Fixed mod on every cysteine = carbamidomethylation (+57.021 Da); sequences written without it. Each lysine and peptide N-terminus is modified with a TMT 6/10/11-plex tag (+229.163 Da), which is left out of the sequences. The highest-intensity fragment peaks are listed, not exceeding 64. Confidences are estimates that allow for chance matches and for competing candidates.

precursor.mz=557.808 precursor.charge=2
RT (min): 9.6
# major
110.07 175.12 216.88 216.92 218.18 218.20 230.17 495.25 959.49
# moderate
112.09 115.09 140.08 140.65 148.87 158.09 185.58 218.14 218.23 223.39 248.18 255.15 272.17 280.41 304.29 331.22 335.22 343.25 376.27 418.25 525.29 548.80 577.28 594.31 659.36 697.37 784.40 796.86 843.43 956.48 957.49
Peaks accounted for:
* 175.12 = y(1)
* 272.17 = y(2)
* 697.37 = y(7)
* 784.40 = y(8)
* 331.22 = b(1)
* 418.25 = b(2)
* 659.36 = b(5)
* 843.43 = b(7)
* 158.09 = y(1)-NH3
* 255.15 = y(2)-NH3
* 548.80 = precursor-H2O++
* 112.09 = imm R-NH3
* 230.17 = whole tag
Peptide call: TSPGSPSPR (prob. 99%)
Modifications: only the fixed ones
Theoretical neutral mass: 1113.5981 Da
Bonds covered: 5 of 8
Observed mass: 1113.601 Da
Order taken from the database: P3-S5, P6-S7

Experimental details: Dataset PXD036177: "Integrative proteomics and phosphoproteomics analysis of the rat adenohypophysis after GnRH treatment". Sample from Rattus norvegicus. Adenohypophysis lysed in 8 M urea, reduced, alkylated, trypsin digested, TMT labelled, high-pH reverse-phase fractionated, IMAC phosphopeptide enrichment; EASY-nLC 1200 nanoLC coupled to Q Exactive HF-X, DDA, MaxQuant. Sample details: material: adenohypophysis; multiplexed conditions: negative control and GnRH (gonadorelin) treated. Digestion protease: trypsin. MS/MS fragmentation: HCD.